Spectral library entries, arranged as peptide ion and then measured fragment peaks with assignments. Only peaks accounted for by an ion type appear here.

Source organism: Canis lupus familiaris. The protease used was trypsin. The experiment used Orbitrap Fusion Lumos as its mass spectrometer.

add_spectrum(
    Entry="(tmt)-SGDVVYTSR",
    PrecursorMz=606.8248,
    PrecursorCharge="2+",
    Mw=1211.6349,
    ms2={112.087: (4, "imm R-NH3"), 136.075: (27, "imm Y"), 175.119: (39, "y(1)+"), 189.087: (3, "TS internal"), 230.170: (49, "intact tag"), 237.122: (5, "YT-CO internal"), 244.139: (3, "y(2)-H2O+"), 245.125: (18, "y(2)-NH3+"), 247.108: (4, "YT-H2O internal"), 262.151: (7, "y(2)+"), 265.118: (7, "YT internal"), 289.207: (9, "a(1)+"), 317.202: (5, "b(1)+"), 346.173: (14, "y(3)-NH3+"), 363.198: (7, "y(3)+"), 374.224: (5, "b(2)+"), 489.251: (100, "b(3)+"), 509.237: (10, "y(4)-NH3+"), 526.263: (13, "y(4)+"), 597.821: (30, "parent-H2O++"), 625.331: (8, "y(5)+"), 659.394: (14, "a(5)+"), 687.388: (97, "b(5)+"), 706.390: (5, "y(6)-H2O+"), 724.400: (71, "y(6)+"), 822.457: (11, "a(6)+"), 850.453: (35, "b(6)+"), 896.449: (16, "y(8)+"), 933.489: (7, "b(7)-H2O+"), 951.502: (7, "b(7)+")}
)
Certainty: 99%

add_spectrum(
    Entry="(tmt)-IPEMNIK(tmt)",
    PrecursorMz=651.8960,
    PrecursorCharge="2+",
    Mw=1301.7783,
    ms2={199.108: (2, "PE-CO internal"), 227.103: (7, "PE internal"), 230.170: (100, "intact tag"), 315.259: (43, "a(1)+"), 343.254: (46, "b(1)+"), 358.145: (3, "PEM internal"), 376.276: (34, "y(1)+"), 472.187: (7, "PEMN internal"), 489.360: (8, "y(2)+"), 569.350: (4, "b(3)+"), 603.403: (10, "y(3)+"), 734.443: (15, "y(4)+"), 845.471: (5, "y(5)-H2O+"), 863.488: (6, "y(5)+"), 927.514: (3, "b(6)+"), 943.510: (3, "y(6)-NH3+"), 960.539: (81, "y(6)+")}
)
Certainty: 99%

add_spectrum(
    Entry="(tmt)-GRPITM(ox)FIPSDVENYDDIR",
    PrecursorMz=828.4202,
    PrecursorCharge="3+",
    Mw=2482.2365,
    ms2={120.081: (16, "imm F"), 175.118: (30, "y(1)+"), 230.170: (21, "intact tag"), 288.203: (100, "y(2)+"), 300.119: (14, "PSD internal"), 403.230: (17, "y(3)+"), 451.261: (12, "b(6)++"), 581.335: (7, "b(8)++"), 636.402: (8, "b(4)-NH3+"), 737.453: (9, "b(5)-NH3+"), 795.366: (12, "y(6)+"), 837.513: (11, "b(6)-CH4SO+"), 924.407: (11, "y(7)+"), 984.586: (34, "b(7)-CH4SO+"), 1020.585: (30, "a(7)+"), 1023.475: (23, "y(8)+"), 1048.586: (21, "b(7)+"), 1097.669: (13, "b(8)-CH4SO+"), 1133.673: (17, "a(8)+"), 1161.663: (9, "b(8)+"), 1225.536: (20, "y(10)+"), 1304.574: (9, "y(11)-H2O+"), 1322.590: (54, "y(11)+"), 1396.781: (16, "b(11)-CH4SO+")}
)
Certainty: 99%